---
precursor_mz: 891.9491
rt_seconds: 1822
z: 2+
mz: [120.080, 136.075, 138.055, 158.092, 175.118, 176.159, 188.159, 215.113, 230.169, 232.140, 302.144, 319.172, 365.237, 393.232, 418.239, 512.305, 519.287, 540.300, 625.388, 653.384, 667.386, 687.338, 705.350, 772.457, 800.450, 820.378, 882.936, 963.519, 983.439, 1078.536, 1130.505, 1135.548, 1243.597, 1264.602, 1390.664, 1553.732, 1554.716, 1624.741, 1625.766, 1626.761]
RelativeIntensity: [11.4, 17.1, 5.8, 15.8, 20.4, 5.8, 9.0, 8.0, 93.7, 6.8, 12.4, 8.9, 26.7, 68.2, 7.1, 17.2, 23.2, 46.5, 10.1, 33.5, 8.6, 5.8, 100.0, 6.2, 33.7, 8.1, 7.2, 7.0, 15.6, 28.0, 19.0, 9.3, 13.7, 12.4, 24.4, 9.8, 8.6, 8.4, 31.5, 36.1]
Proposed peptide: [TMT6plex]-YFLFYDGETVSGR 99%
Modifications: a TMT 6/10/11-plex tag on the N-terminus; Precursor error: +0.5 ppm; Backbone bonds with an ion: 11 of 12; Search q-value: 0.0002; Source protein: VPS26 retromer complex component B (VPS26B, F1NPH4); Measured neutral mass: 1781.884 Da; Residues whose order the peaks leave open: G7-E8
Fragment ions: y1 +R at 175.118 | y2 +G at 232.140 | y3 +S at 319.172 | y4 +V at 418.239 | y5 +T at 519.287 | y7 +GE at 705.350 | y8 +D at 820.378 | y9 +Y at 983.439 | y10 +F at 1130.505 | y11 +L at 1243.597 | y12 +F at 1390.664 | b1 +[TMT6plex]-Y at 393.232 | b2 +F at 540.300 | b3 +L at 653.384 | b4 +F at 800.450 | b5 +Y at 963.519 | b6 +D at 1078.536 | b8 +GE at 1264.602 | y1-NH3 at 158.092 | y2-NH3 at 215.113 | y3-NH3 at 302.144 | y7-H2O at 687.338 | a1 at 365.237 | a2 at 512.305 | a3 at 625.388 | a4 at 772.457 | precursor-H2O^2 at 882.936 | imm(F) at 120.080 | imm(Y) at 136.075 | whole tag at 230.169

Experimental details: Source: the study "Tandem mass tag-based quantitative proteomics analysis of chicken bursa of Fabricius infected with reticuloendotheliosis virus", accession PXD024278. Derived from Gallus gallus. Experimental condition: strain: specific-pathogen-free chicken; material: bursa of Fabricius; fraction: 5. enzyme=trypsin. Tandem mass spectra were obtained on Q Exactive Plus by means of HCD fragmentation.